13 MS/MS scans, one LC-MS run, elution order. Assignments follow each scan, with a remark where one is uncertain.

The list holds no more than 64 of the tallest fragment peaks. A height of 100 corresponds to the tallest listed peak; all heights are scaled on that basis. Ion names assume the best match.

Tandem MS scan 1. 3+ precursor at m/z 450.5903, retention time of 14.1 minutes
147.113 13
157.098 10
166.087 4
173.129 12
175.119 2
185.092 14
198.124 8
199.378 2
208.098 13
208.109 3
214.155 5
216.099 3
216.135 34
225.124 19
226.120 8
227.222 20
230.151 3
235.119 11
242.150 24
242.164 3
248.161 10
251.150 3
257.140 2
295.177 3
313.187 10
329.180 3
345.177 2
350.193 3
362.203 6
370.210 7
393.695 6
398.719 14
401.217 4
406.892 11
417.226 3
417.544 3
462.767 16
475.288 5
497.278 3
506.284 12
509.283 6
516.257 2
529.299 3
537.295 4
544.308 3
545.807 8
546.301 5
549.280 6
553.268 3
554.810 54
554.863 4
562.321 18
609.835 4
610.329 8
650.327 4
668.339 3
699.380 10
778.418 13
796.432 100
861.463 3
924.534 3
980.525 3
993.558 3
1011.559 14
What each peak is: y1+ 147.113; y2+ 248.161; y3+ 362.203; y4+ 475.288; y5+ 562.321; y6+ 699.380; y6++ 350.193; y7+ 796.432; y7++ 398.719; y8+ 924.534; y8++ 462.767; y9+ 1011.559; y9++ 506.284; y10++ 554.810; y10+++ 370.210; b2+ 242.150; y2-H2O+ 230.151; y3-NH3+ 345.177; y5-H2O+ 544.308; y7-H2O+ 778.418; y9-H2O+ 993.558; y9-H2O++ 497.278; y10-H2O++ 545.807; y10-NH3++ 546.301; y11-H2O++ 609.835; y11-NH3++ 610.329; b2-NH3+ 225.124; a2+ 214.155; internal PS-CO 157.098; internal PS 185.092; internal QP-CO 198.124; internal NT 216.099; internal SK 216.135; internal QP 226.120; internal PH 235.119; internal PSK-H2O 295.177; internal PSK 313.187; internal LNT 329.180; internal PHSLN 549.280; internal PHSLNT 650.327
Top hit: IQPSKPHSLNTK (confident, 99%)
Calculated monoisotopic mass: 1348.7463 Da
Explained intensity: 80%
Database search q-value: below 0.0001

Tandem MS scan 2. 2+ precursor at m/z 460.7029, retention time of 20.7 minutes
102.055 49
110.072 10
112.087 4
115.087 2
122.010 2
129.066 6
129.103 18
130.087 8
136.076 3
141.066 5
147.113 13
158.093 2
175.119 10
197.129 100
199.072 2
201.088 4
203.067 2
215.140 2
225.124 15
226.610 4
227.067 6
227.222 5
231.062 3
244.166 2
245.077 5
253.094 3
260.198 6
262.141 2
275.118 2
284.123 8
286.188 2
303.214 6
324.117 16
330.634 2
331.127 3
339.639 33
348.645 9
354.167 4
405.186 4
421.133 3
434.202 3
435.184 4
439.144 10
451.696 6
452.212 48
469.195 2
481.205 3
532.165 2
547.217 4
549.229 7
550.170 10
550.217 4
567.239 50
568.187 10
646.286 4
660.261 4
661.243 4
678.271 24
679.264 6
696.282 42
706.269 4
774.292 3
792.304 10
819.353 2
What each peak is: y1+ 147.113; y2+ 303.214; y3+ 452.212; y4+ 567.239; y4++ 284.123; y5+ 696.282; y5++ 348.645; y6++ 405.186; b2+ 225.124; b3+ 354.167; b4+ 469.195; b6+ 774.292; y1-H2O+ 129.103; y1-NH3+ 130.087; y2-NH3+ 286.188; y3-H2O+ 434.202; y3-NH3+ 435.184; y4-H2O+ 549.229; y4-NH3+ 550.217; y4-H2O++ 275.118; y5-H2O+ 678.271; y5-H2O++ 339.639; a2+ 197.129; precursor-H2O++ 451.696; internal ED-H2O 227.067; internal ED 245.077; internal DC[+45.9877]R 421.133; imm. E 102.055; imm. R-NH3 112.087
Top hit: [-17.0265]-QLEDC[+45.9877]RK (tentative, 40%); else [-17.0265]-QLEDRC[+45.9877]K (doubtful, 35%)
The order of two neighbouring residues is in doubt.

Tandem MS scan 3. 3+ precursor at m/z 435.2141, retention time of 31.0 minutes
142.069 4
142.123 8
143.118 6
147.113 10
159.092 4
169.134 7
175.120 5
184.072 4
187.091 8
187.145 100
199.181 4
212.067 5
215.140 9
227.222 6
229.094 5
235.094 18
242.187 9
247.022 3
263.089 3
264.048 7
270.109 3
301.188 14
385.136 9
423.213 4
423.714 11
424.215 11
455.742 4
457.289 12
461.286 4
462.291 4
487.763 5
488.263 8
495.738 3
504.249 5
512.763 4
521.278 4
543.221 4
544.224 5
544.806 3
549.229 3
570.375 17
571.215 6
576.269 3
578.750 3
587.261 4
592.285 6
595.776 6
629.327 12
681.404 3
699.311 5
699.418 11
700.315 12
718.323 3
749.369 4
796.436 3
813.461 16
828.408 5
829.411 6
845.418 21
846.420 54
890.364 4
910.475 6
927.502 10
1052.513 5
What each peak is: y1+ 147.113; y3+ 301.188; y4+ 457.289; y5+ 570.375; y6+ 699.418; y7+ 813.461; y8+ 927.502; y9++ 521.278; y10++ 595.776; b2+ 263.089; y6-H2O+ 681.404; y7-NH3+ 796.436; y8-NH3+ 910.475; y8-NH3++ 455.742; y9-NH3++ 512.763; y10-NH3++ 587.261; a2+ 235.094
Top hit: LC[+45.9877]NNNEIRPGK (fairly confident, 90%)

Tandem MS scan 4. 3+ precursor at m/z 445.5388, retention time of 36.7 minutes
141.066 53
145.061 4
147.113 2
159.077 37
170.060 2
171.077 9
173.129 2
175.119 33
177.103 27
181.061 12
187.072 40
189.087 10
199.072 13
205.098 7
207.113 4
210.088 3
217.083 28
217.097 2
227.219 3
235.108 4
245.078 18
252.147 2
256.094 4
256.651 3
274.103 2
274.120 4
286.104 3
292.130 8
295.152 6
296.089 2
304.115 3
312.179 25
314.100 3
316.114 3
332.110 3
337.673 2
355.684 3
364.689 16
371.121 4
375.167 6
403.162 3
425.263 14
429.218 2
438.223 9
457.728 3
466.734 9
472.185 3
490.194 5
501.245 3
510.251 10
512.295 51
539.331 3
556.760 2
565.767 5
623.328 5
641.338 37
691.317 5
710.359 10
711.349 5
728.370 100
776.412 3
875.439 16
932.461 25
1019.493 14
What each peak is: y1+ 175.119; y2+ 312.179; y3+ 425.263; y4+ 512.295; y4++ 256.651; y5+ 641.338; y6+ 728.370; y6++ 364.689; y7+ 875.439; y7++ 438.223; y8+ 932.461; y8++ 466.734; y9+ 1019.493; y9++ 510.251; b2+ 187.072; b3+ 316.114; y2-NH3+ 295.152; y5-H2O+ 623.328; y6-H2O+ 710.359; y6-NH3+ 711.349; y6-H2O++ 355.684; y7-H2O++ 429.218; y8-H2O++ 457.728; y9-H2O++ 501.245; y10-H2O++ 565.767; a2+ 159.077; internal SG 145.061; internal GF-CO 177.103; internal ES-CO 189.087; internal ES-H2O 199.072; internal GF 205.098; internal FS-CO 207.113; internal ES 217.083; internal FS-H2O 217.097; internal FS 235.108; internal DE 245.078; internal ESG-H2O 256.094; internal ESG 274.103; internal SGF-H2O 274.120; internal SES-H2O 286.104; internal SGF 292.130; internal SES 304.115; internal DES-H2O 314.100; internal DES 332.110
Top hit: ADESGFSESIHR (confident, 99%)
Calculated monoisotopic mass: 1333.5899 Da
Explained intensity: 83%
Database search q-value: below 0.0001

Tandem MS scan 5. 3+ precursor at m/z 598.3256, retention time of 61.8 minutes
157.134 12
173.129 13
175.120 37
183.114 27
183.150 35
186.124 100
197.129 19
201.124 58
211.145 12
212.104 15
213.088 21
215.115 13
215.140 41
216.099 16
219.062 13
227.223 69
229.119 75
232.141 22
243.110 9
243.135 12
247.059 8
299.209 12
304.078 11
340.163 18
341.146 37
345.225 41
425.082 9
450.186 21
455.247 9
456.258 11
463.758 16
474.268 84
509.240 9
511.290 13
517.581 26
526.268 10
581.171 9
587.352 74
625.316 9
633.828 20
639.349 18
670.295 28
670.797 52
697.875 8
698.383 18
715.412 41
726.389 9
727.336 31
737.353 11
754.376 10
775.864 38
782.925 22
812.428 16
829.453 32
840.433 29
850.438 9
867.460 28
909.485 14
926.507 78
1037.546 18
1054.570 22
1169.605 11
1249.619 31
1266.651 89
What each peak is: y1+ 175.120; y2+ 232.141; y3+ 345.225; y4+ 474.268; y5+ 587.352; y6+ 715.412; y7+ 829.453; y8+ 926.507; y8++ 463.758; y9+ 1054.570; y10+ 1169.605; y11+ 1266.651; y11++ 633.828; y12++ 697.875; y13++ 726.389; y14++ 782.925; b2+ 229.119; b8+ 867.460; y2-NH3+ 215.115; y4-H2O+ 456.258; y6-NH3+ 698.383; y7-NH3+ 812.428; y8-NH3+ 909.485; y8-NH3++ 455.247; y9-NH3+ 1037.546; y11-NH3+ 1249.619; y11-NH3++ 625.316; b8-NH3+ 850.438; a2+ 201.124; internal GK 186.124; internal PN 212.104; internal PD 213.088; internal IE-CO 215.140; internal NQ 243.110; internal IE 243.135; internal LGK 299.209; internal QPN 340.163; internal PDQ 341.146
Top hit: IDLGKPDQPNQIELGR (confident, 99%)
Calculated monoisotopic mass: 1791.9479 Da
Explained intensity: 68%
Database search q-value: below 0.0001

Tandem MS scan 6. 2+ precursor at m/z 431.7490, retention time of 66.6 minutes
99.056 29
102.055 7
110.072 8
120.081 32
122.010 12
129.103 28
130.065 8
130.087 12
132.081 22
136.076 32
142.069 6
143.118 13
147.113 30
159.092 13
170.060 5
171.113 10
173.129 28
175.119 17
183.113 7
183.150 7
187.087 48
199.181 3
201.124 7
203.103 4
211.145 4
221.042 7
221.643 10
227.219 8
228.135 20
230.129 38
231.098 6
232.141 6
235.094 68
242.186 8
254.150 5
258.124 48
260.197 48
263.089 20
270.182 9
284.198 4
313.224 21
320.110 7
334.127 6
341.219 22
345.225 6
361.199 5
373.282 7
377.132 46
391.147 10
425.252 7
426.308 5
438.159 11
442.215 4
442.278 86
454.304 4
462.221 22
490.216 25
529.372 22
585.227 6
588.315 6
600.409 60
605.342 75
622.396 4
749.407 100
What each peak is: y1+ 147.113; y2+ 260.197; y3+ 373.282; y5+ 529.372; y6+ 600.409; y7+ 749.407; b2+ 263.089; b3+ 334.127; b5+ 490.216; y1-H2O+ 129.103; y1-NH3+ 130.087; y2-H2O+ 242.186; a2+ 235.094; a5+ 462.221; internal AVG 228.135; internal VGI 270.182; internal GII 284.198; internal C[+45.9877]AV 320.110; internal AVGI 341.219; internal C[+45.9877]AVG 377.132
Top hit: IC[+45.9877]AVGIIK (fairly confident, 90%)

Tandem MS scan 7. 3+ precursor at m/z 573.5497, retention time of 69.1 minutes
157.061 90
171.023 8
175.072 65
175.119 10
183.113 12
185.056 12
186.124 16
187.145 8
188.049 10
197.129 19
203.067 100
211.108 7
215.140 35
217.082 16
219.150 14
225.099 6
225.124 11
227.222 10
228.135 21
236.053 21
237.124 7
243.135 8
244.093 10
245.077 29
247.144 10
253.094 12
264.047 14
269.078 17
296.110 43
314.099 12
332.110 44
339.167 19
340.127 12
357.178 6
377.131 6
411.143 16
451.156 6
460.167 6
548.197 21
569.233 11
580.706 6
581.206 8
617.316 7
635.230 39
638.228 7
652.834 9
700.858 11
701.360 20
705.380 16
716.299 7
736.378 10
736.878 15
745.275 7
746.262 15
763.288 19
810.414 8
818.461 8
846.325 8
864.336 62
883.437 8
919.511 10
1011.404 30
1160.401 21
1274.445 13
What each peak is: y2+ 296.110; y4+ 548.197; y5+ 635.230; y6+ 763.288; y7+ 864.336; y8+ 1011.404; y9+ 1160.401; y9++ 580.706; y10+ 1274.445; b2+ 203.067; b3+ 332.110; y6-H2O+ 745.275; y6-NH3+ 746.262; y7-H2O+ 846.325; b2-H2O+ 185.056; b3-H2O+ 314.099; a2+ 175.072; internal EL-CO 215.140; internal DE-CO 217.082; internal SH 225.099; internal EL-H2O 225.124; internal LN 228.135; internal NC[+45.9877]-CO 236.053; internal EL 243.135; internal DE 245.077; internal HD 253.094; internal NC[+45.9877] 264.047; internal ELN-H2O 339.167; internal SHD 340.127; internal ELN 357.178; internal LNC[+45.9877] 377.131; y9++ iso1 581.206
Top hit: SDELNC[+45.9877]FTQSHDC[+45.9877]K (fairly confident, 90%)

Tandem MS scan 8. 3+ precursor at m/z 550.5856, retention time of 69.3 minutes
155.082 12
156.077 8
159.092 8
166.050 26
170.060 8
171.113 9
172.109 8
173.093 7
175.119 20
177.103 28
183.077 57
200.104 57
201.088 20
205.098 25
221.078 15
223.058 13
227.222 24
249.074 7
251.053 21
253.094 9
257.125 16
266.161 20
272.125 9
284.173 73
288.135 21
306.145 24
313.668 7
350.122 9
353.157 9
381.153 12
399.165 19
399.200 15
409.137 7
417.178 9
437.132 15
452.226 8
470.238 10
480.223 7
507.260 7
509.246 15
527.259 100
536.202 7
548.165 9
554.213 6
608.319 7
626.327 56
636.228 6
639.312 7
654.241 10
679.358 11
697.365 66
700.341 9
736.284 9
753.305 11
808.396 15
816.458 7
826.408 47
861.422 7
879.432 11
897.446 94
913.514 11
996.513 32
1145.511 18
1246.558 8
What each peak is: y2+ 284.173; y3+ 399.200; y4+ 470.238; y5+ 527.259; y6+ 626.327; y6++ 313.668; y7+ 697.365; y8+ 826.408; y9+ 897.446; y10+ 996.513; y11+ 1145.511; y12+ 1246.558; b2+ 200.104; b3+ 257.125; b6+ 654.241; b7+ 753.305; y2-H2O+ 266.161; y4-H2O+ 452.226; y5-H2O+ 509.246; y6-H2O+ 608.319; y7-H2O+ 679.358; y8-H2O+ 808.396; y9-H2O+ 879.432; b2-NH3+ 183.077; b6-H2O+ 636.228; b7-NH3+ 736.284; a2+ 172.109; internal VA 171.113; internal AE-CO 173.093; internal GF-CO 177.103; internal AE 201.088; internal GF 205.098; internal C[+45.9877]V-CO 221.078; internal TC[+45.9877]-CO 223.058; internal C[+45.9877]V 249.074; internal TC[+45.9877] 251.053; internal DH 253.094; internal AEA 272.125; internal GFT-H2O 288.135; internal GFT 306.145; internal TC[+45.9877]V 350.122; internal GADH 381.153
Top hit: AQGFTC[+45.9877]VAEAVGADHK (fairly confident, 90%)

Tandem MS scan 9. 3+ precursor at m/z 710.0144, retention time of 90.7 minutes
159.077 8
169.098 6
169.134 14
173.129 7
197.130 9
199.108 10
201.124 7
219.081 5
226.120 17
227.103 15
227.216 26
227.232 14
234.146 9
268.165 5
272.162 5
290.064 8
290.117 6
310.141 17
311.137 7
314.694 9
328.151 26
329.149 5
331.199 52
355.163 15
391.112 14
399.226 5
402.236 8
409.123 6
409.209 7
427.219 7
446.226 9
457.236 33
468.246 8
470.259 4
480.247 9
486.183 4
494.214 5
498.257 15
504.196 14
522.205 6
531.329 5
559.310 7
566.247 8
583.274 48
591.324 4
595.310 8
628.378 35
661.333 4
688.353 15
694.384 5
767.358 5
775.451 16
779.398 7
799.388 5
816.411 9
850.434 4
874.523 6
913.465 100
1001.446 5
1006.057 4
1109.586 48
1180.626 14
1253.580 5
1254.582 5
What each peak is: y2+ 234.146; y3+ 331.199; y4+ 446.226; y5+ 559.310; y6+ 688.353; y7+ 816.411; y8+ 913.465; y8++ 457.236; y10+ 1109.586; y11+ 1180.626; b2+ 159.077; b4+ 409.123; b5+ 522.205; y7-NH3+ 799.388; y9-NH3++ 498.257; b3-H2O+ 290.064; b4-H2O+ 391.112; b5-H2O+ 504.196; b10-H2O+ 1001.446; a5+ 494.214; internal AP 169.098; internal PV-CO 169.134; internal TV-CO 173.129; internal PV 197.130; internal PE-CO 199.108; internal TV 201.124; internal PQ 226.120; internal PE 227.103; internal VAP 268.165; internal TVA 272.162; internal PET-H2O 310.141; internal PET 328.151; internal PQE 355.163; internal PETV 427.219; internal PQEI 468.246; internal PQEID 583.274; internal PETVAP 595.310
Top hit: GTC[+45.9877]TLPETVAPVPQEIDPSK (fairly confident, 90%)

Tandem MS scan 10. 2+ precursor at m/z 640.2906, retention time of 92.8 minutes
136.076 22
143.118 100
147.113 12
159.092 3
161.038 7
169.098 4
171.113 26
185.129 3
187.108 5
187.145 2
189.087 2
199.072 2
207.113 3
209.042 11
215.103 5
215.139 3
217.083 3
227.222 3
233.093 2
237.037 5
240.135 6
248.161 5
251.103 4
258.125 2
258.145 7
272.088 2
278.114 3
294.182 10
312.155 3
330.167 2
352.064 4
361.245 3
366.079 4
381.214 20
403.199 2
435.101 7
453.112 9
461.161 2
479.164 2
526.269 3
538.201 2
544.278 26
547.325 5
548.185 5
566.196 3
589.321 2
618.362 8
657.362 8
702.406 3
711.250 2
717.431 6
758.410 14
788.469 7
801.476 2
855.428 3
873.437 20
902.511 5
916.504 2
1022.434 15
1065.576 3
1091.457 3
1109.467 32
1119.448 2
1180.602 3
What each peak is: y1+ 147.113; y2+ 294.182; y3+ 381.214; y4+ 544.278; y5+ 657.362; y6+ 758.410; y7+ 873.437; y8+ 1022.434; y9+ 1109.467; b2+ 171.113; b3+ 258.145; y4-H2O+ 526.269; y7-H2O+ 855.428; y9-H2O+ 1091.457; b3-H2O+ 240.135; a2+ 143.118; internal TI-CO 187.145; internal DT-CO 189.087; internal DT-H2O 199.072; internal SC[+45.9877]-CO 209.042; internal TI 215.139; internal DT 217.083; internal YS-H2O 233.093; internal SC[+45.9877] 237.037; internal YS 251.103; internal DTI-H2O 312.155; internal DTI 330.167; internal SC[+45.9877]D 352.064; internal C[+45.9877]DT 366.079; internal SC[+45.9877]DT 453.112; internal C[+45.9877]DTI 479.164; imm. Y 136.076
Top hit: GLSC[+45.9877]DTIYSFK (fairly confident, 90%)
Looks chimeric with: VDYNAVAWLTK (2+), giving b2+ 215.103; y2+ 248.161; y3+ 361.245; y4+ 547.325; y5+ 618.362; y6+ 717.431; y7+ 788.469; y8+ 902.511; y9+ 1065.576; y10+ 1180.602

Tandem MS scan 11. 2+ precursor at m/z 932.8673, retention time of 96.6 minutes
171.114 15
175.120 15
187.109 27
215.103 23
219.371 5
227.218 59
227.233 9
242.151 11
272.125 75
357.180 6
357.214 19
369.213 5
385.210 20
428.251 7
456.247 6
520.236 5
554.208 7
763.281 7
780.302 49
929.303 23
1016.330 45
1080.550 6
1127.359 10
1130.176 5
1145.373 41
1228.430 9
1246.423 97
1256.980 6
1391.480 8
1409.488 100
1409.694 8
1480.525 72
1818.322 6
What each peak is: y1+ 175.120; y4+ 554.208; y6+ 780.302; y7+ 929.303; y8+ 1016.330; y9+ 1145.373; y10+ 1246.423; y11+ 1409.488; y12+ 1480.525; b2+ 215.103; b3+ 272.125; b4+ 385.210; b5+ 456.247; y6-NH3+ 763.281; y9-H2O+ 1127.359; y11-H2O+ 1391.480; a2+ 187.109; a4+ 357.214; a5+ 428.251; internal GL 171.114; internal GLA 242.151
Top hit: DVGLAYTESC[+45.9877]PEC[+45.9877]TER (fairly confident, 90%)

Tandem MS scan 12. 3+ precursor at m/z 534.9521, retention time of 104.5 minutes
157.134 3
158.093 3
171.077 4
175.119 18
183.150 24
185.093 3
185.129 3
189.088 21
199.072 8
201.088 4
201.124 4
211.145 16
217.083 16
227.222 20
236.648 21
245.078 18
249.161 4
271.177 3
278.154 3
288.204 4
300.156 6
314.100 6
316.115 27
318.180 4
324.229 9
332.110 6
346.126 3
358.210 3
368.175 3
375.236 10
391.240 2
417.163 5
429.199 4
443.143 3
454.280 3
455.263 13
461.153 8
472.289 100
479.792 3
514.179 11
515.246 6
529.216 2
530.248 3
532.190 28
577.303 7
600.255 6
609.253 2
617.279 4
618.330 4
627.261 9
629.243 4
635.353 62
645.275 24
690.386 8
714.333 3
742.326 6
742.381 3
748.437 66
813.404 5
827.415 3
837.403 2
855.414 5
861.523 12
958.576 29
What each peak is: y1+ 175.119; y2+ 288.204; y3+ 375.236; y4+ 472.289; y4++ 236.648; y5+ 635.353; y5++ 318.180; y6+ 748.437; y7+ 861.523; y8+ 958.576; y8++ 479.792; b2+ 217.083; b3+ 332.110; b4+ 461.153; b5+ 532.190; b6+ 645.275; b7+ 742.326; b8+ 855.414; y1-NH3+ 158.093; y2-NH3+ 271.177; y3-NH3+ 358.210; y4-H2O+ 454.280; y4-NH3+ 455.263; y5-NH3+ 618.330; b2-H2O+ 199.072; b3-H2O+ 314.100; b4-H2O+ 443.143; b5-H2O+ 514.179; b6-H2O+ 627.261; b8-H2O+ 837.403; a2+ 189.088; a6+ 617.279; a7+ 714.333; a8+ 827.415; internal AL-CO 157.134; internal LP-CO 183.150; internal PS 185.093; internal AL 185.129; internal EA 201.088; internal SL 201.124; internal LP 211.145; internal DE 245.078; internal DEA 316.115; internal LPI 324.229; internal TDE 346.126; internal TDEA 417.163; internal DEAL 429.199
Top hit: DTDEALPILYPSLR (confident, 99%)
Calculated monoisotopic mass: 1601.8301 Da
Explained intensity: 88%
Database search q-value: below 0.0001
Looks chimeric with: HMVFLGGAVLADIMK (3+), giving y2+ 278.154; b3+ 368.175; y3+ 391.240; b4+ 515.246; y5+ 577.303; y6+ 690.386

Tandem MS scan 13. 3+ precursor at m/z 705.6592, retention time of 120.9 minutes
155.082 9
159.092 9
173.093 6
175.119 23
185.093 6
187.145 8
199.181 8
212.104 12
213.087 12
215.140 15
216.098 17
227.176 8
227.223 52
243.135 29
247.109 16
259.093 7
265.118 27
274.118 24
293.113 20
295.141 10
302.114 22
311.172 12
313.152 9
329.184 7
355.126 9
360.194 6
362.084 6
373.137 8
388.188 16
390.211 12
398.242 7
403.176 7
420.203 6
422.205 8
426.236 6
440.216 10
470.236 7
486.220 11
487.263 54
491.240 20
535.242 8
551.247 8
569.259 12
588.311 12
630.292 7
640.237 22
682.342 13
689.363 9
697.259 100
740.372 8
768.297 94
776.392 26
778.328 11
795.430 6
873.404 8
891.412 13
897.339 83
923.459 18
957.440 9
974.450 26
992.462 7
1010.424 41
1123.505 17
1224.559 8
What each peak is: y1+ 175.119; y3+ 420.203; y4+ 491.240; y5+ 640.237; y6+ 697.259; y7+ 768.297; y8+ 897.339; y9+ 1010.424; y10+ 1123.505; y11+ 1224.559; b2+ 293.113; b4+ 535.242; b6+ 778.328; b7+ 891.412; b8+ 992.462; y3-NH3+ 403.176; b3-H2O+ 388.188; b7-H2O+ 873.404; b8-H2O+ 974.450; a2+ 265.118; internal LT-CO 187.145; internal LL-CO 199.181; internal LT 215.140; internal LL 227.176; internal IE 243.135; internal EE 259.093; internal NLT-H2O 311.172; internal NLT 329.184; internal EEN-H2O 355.126; internal EEN 373.137; internal IEEN 486.220
Top hit: EYIEENLTLLEAGC[+45.9877]ANMR (fairly confident, 90%)

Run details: Species: Danio rerio. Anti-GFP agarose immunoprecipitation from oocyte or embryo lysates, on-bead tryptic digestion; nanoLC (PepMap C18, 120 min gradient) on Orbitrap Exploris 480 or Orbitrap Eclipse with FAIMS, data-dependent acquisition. The protein sample was treated with trypsin for digestion. Note that fragmentation was by HCD.